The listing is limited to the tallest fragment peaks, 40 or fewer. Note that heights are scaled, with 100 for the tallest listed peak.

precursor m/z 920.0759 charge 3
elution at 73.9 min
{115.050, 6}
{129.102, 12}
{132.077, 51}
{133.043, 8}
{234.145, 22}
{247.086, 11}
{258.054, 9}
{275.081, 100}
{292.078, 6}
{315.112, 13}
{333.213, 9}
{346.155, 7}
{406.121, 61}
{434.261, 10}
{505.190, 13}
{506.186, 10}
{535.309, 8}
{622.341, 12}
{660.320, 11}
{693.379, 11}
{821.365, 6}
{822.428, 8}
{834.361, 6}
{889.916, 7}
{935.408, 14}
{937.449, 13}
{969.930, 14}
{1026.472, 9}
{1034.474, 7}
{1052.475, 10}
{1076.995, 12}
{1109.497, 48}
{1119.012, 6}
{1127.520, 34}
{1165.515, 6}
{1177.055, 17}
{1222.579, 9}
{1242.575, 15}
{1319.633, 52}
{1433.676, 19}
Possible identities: {"NC(+57.02)MVTTLC(+57.02)C(+57.02)GKNPLGDDEASTTVSK": "firm"}
Modifications: carbamidomethylation on C2, carbamidomethylation on C8 and carbamidomethylation on C9; Formula: C109H184N32O43S4; Precursor mass error: -0.7 ppm; Matched intensity: 84%; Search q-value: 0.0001; Observed mass: 2757.206 Da; Order not shown by the fragments: N1-C2, C9-K11, S24-K25
Annotation:
y1-H2O: 129.102
C(cam) immonium: 133.043
y2: 234.145
a2: 247.086
b2-NH3: 258.054
b2: 275.081
int(C(+57.02)M): 292.078
y3: 333.213
int(C(+57.02)GK): 346.155
b3: 406.121
y4: 434.261
b4: 505.190
int(C(+57.02)C(+57.02)GK): 506.186
y5: 535.309
y6: 622.341
y13++: 660.320
y7: 693.379
y8: 822.428
y17++: 889.916
y9: 937.449
y18++: 969.930
y19++: 1026.472
y10: 1052.475
y20++: 1076.995
y11: 1109.497
y21-NH3++: 1119.012
y21++: 1127.520
y22++: 1177.055
y12: 1222.579
y23++: 1242.575
y13: 1319.633
y14: 1433.676

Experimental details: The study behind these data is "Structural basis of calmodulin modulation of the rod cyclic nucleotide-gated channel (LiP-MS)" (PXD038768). The sample was taken from Bos taurus. Sample details: material: rod outer segment membranes. Digestion of the proteins employed trypsin. Instrument = Orbitrap Exploris 480; fragmentation = HCD.